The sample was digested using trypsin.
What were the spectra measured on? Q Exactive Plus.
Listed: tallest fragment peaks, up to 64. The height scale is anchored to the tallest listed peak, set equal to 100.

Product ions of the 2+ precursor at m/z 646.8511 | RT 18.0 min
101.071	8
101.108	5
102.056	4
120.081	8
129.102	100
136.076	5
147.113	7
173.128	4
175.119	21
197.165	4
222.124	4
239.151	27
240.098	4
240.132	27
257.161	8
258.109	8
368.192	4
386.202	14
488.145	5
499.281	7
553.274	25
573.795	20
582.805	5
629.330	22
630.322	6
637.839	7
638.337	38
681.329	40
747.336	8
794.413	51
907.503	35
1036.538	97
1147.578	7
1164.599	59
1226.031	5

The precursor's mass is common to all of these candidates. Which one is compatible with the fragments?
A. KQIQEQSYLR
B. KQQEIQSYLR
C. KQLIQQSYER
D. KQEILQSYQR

D, that is, KQEILQSYQR. Matched b and y fragment ions: 5 for A, 5 for B, 5 for C and 11 for D.

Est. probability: 99%
Interpreted peaks:
mz,ion
175.12,y1
553.27,y4
681.33,y5
794.41,y6
907.50,y7
1036.54,y8
1164.60,y9
582.81,y9^2
257.16,b2
386.20,b3
499.28,b4
1147.58,y9-NH3
573.80,y9-H2O^2
239.15,b2-H2O
240.13,b2-NH3
368.19,b3-H2O
101.11,a1
637.84,parent-H2O^2
638.34,parent-NH3^2
240.10,internal QE-H2O
258.11,internal QE
101.07,imm(Q)
102.06,imm(E)
136.08,imm(Y)